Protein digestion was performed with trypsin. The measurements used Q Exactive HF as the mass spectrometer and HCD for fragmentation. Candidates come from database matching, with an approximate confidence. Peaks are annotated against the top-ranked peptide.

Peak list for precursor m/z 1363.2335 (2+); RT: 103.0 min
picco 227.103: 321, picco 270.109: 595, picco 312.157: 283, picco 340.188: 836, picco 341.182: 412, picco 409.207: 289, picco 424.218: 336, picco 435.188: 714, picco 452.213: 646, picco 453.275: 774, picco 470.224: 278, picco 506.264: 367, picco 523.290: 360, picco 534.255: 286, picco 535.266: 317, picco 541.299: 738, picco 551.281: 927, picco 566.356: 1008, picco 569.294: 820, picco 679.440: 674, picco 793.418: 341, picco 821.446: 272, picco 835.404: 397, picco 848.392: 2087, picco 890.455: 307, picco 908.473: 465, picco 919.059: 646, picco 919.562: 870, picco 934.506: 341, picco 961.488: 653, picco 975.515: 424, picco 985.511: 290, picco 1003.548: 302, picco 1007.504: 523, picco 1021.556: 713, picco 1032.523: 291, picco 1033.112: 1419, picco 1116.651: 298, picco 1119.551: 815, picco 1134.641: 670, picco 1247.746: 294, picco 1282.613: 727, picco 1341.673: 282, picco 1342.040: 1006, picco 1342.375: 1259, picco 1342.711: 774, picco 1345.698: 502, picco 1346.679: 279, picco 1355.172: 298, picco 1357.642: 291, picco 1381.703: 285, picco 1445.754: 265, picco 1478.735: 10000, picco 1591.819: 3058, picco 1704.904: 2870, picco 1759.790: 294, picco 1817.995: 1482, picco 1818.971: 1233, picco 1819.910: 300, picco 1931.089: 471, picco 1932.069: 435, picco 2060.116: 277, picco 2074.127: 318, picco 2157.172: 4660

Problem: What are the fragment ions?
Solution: 535.266 y_4 | 848.392 y_7 | 961.488 y_8 | 1032.523 y_9 | 1119.551 y_10 | 1282.613 y_11 | 1478.735 y_13 | 1591.819 y_14 | 1704.904 y_15 | 1817.995 y_16 | 1931.089 y_17 | 2060.116 y_18 | 2157.172 y_19 | 470.224 b_5 | 569.294 b_6 | 908.473 b_9 | 1021.556 b_10 | 1134.641 b_11 | 1247.746 b_12 | 452.213 b_5-H2O | 551.281 b_6-H2O | 890.455 b_9-H2O | 1003.548 b_10-H2O | 541.299 a_6 | 227.103 internal PE | 270.109 internal GPD | 312.157 internal PDV | 340.188 internal PEL | 409.207 internal PDVP | 453.275 internal PELI | 566.356 internal PELII | 679.440 internal PELIIL

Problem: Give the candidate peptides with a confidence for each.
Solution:
  SLGPDVPELIILPVYSALPSEMQTR	confident, 99%